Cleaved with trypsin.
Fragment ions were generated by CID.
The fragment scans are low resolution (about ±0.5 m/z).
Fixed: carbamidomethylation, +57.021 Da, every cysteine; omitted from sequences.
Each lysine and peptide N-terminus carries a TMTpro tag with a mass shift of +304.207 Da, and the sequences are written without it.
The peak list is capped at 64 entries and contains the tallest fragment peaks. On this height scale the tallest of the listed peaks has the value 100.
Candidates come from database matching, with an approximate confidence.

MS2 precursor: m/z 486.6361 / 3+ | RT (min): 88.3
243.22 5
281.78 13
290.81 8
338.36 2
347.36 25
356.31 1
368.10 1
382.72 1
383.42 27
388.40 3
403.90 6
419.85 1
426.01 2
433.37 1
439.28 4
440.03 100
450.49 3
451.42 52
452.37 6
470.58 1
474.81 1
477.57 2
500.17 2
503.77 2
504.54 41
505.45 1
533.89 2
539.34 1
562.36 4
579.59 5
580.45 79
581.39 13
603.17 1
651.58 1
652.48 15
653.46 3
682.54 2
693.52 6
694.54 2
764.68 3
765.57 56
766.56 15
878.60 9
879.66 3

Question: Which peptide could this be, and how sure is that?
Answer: FAEIIEK
How sure: fairly confident
Other contenders: none in contention

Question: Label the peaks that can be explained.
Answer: {"281.78": "y2-H2O++", "290.81": "y2++", "347.36": "y3++", "383.42": "b4++", "403.90": "y4++", "440.03": "b5++", "451.42": "y1+", "452.37": "b1+", "504.54": "b6++", "562.36": "y2-H2O+", "580.45": "y2+", "581.39": "y2+ M+1", "652.48": "b3+", "653.46": "b3+ M+1", "693.52": "y3+", "694.54": "y3+ M+1", "765.57": "b4+", "766.56": "b4+ M+1", "878.60": "b5+", "879.66": "b5+ M+1"}

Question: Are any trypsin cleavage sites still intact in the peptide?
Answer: None present.

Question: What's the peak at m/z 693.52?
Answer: At m/z 693.52 the ion is y3+, which denotes the last 3 residues (IEK), charge 1+.

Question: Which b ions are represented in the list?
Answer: b1, b3, b4, b5 and b6.

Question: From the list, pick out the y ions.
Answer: y1, y2, y3 and y4.